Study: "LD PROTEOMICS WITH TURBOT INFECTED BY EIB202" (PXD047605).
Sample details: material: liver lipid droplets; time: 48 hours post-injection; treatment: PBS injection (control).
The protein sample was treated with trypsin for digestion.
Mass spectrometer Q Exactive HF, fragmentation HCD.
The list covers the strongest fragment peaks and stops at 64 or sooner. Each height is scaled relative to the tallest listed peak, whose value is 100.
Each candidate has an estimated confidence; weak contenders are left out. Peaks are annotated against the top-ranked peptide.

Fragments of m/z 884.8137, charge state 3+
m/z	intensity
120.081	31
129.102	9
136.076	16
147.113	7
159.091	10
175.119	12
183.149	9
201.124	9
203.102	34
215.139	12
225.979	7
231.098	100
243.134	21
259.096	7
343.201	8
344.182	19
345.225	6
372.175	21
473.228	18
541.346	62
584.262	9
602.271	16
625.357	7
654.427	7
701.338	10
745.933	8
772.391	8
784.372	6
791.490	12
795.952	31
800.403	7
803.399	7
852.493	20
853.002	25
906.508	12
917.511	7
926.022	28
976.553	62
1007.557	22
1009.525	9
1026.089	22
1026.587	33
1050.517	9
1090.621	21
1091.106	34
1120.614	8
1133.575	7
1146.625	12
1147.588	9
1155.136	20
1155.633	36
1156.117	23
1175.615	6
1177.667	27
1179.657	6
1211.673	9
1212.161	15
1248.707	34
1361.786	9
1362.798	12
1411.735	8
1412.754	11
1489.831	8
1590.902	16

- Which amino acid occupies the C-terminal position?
  R, that is, arginine.

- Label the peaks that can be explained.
  175.119 → y1 +R
345.225 → y3 +GL
541.346 → y5 +PV
654.427 → y6 +I
791.490 → y7 +H
906.508 → y8 +D
1007.557 → y9 +T
1177.667 → y11 +GL
1248.707 → y12 +A
1361.786 → y13 +L
1489.831 → y14 +Q
1590.902 → y15 +T
795.952 → y15++
852.493 → y16++ +I
926.022 → y17++ +F
976.553 → y18++ +T
1026.089 → y19++ +V
1090.621 → y20++ +E
1155.136 → y21++ +E
1211.673 → y22++ +I
231.098 → b2 +TE
344.182 → b3 +I
473.228 → b4 +E
602.271 → b5 +E
701.338 → b6 +V
917.511 → y17-NH3++
1146.625 → y21-NH3++
584.262 → b5-H2O
784.372 → b7-H2O
203.102 → a2
201.124 → int(VT)
215.139 → int(IT)
243.134 → int(EI)
343.201 → int(ITQ)
372.175 → int(EIE)
120.081 → immonium F
853.002 → y16++ M+1
1026.587 → y19++ M+1
1155.633 → y21++ M+1
1362.798 → y13 M+1

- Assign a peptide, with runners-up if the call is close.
  TEIEEVTFITQLAGLTDHIPVGLR
How sure: 99%

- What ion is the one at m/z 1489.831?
  The ion y14 gives the peak at m/z 1489.831; it corresponds to the last 14 residues (QLAGLTDHIPVGLR), charge 1+.